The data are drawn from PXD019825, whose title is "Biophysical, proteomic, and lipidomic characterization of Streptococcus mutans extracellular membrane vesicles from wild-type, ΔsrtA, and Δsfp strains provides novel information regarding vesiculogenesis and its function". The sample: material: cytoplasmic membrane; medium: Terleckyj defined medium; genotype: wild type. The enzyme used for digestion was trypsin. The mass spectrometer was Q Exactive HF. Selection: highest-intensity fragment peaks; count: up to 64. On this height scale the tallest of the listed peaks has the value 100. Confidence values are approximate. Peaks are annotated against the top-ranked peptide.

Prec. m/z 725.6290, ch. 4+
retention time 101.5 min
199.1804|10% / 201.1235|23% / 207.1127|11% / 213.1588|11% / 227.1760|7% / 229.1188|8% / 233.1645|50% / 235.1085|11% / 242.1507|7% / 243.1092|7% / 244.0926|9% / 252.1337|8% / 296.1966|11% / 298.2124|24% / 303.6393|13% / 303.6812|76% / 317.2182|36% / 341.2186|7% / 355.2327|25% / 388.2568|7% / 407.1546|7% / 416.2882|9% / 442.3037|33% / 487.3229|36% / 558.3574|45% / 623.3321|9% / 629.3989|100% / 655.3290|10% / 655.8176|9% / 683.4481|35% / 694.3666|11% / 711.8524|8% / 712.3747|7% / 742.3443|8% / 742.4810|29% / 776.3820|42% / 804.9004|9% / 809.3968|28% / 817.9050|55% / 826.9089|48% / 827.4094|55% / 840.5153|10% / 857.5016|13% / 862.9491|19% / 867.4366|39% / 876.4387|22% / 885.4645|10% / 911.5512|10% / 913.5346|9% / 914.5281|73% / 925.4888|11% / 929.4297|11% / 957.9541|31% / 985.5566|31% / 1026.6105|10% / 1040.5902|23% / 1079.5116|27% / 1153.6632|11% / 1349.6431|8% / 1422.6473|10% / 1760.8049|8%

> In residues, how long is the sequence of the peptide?
27 amino acid residues.

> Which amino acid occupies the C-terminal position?
Lysine (K)

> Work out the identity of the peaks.
317.2182 = y_3+ +GLK, 416.2882 = y_4+ +V, 487.3229 = y_5+ +A, 558.3574 = y_6+ +A, 629.3989 = y_7+ +A, 742.4810 = y_8+ +I, 857.5016 = y_9+ +D, 914.5281 = y_10+ +G, 985.5566 = y_11+ +A, 227.1760 = b_2+ +IL, 355.2327 = b_3+ +Q, 623.3321 = b_5+ +MH, 694.3666 = b_6+ +A, 809.3968 = b_7+ +N[Deamidated], 655.3290 = b_11++, 711.8524 = b_12++ +I, 776.3820 = b_13++ +E, 826.9089 = b_14++ +T, 876.4387 = b_15++ +V, 957.9541 = b_16++ +Y, 1079.5116 = b_19++ +AGD, 817.9050 = b_14-H2O++, 867.4366 = b_15-H2O++, 199.1804 = a_2+, 201.1235 = TV internal, 207.1127 = YA-CO internal, 229.1188 = DI internal, 235.1085 = YA internal, 242.1507 = LQ internal, 244.0926 = AGD internal, 341.2186 = AVGL internal, 407.1546 = YAGD internal, 827.4094 = b_14++ 13C

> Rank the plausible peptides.
ILQMHAN[Deamidated]SRQEIETVYAGDIAAAVGLK
Confidence: 95%

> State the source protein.
Elongation factor G (fusA, Q8DVV4), residues 354 to 380.

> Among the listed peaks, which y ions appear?
y3, y4, y5, y6, y7, y8, y9, y10 and y11.

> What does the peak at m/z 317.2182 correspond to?
Peak m/z 317.2182 -> y_3+: the last 3 residues (GLK), charge 1+.